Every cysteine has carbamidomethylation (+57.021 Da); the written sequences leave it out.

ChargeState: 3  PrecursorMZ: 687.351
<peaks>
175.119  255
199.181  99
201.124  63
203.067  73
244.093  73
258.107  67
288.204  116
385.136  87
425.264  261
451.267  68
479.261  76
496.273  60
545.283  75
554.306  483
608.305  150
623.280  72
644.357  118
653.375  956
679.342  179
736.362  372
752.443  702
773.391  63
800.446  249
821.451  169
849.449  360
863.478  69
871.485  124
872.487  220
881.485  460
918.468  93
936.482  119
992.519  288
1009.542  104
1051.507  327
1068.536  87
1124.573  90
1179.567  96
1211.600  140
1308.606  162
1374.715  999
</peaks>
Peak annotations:
* 175.119 = y(1)
* 288.204 = y(2)
* 425.264 = y(3)
* 554.306 = y(4)
* 653.375 = y(5)
* 752.443 = y(6)
* 881.485 = y(7)
* 1009.542 = y(8)
* 1124.573 = y(9)
* 1211.600 = y(10)
* 479.261 = b(4)
* 608.305 = b(5)
* 679.342 = b(6)
* 736.362 = b(7)
* 849.449 = b(8)
* 936.482 = b(9)
* 1051.507 = b(10)
* 1179.567 = b(11)
* 1308.606 = b(12)
* 863.478 = y(7)-18
* 992.519 = y(8)-17
* 496.273 = y(8)-18^2
* 918.468 = b(9)-18
* 199.181 = a(2)
* 451.267 = a(4)
* 821.451 = a(8)
* 201.124 = int. LS
* 203.067 = int. SD
* 244.093 = int. DQ
* 258.107 = int. QE
Best candidate: LLDHEAGLSDQEVVEHLR
Estimated probability: 0.99
Alternatives: none
Modified residues: none
Molecular formula: C88H142N26O31
Theoretical neutral mass: 2059.0334 Da
Explained intensity: 76%
Cleavages seen: 14 of 17
Precursor neutral mass: 2059.031 Da

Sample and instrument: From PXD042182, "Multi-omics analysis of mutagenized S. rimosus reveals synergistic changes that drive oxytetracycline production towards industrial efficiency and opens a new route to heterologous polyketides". Species of origin: Streptomyces rimosus subsp. rimosus. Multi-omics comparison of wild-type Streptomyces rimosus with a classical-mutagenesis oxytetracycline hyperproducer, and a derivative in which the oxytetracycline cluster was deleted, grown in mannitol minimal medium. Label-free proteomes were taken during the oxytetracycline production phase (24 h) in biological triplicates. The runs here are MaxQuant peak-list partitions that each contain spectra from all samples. Sample details: material: cells. Protease for the digest: trypsin. MS used: Q Exactive HF. The software merged each recognised isotope cluster into one peak at charge 1.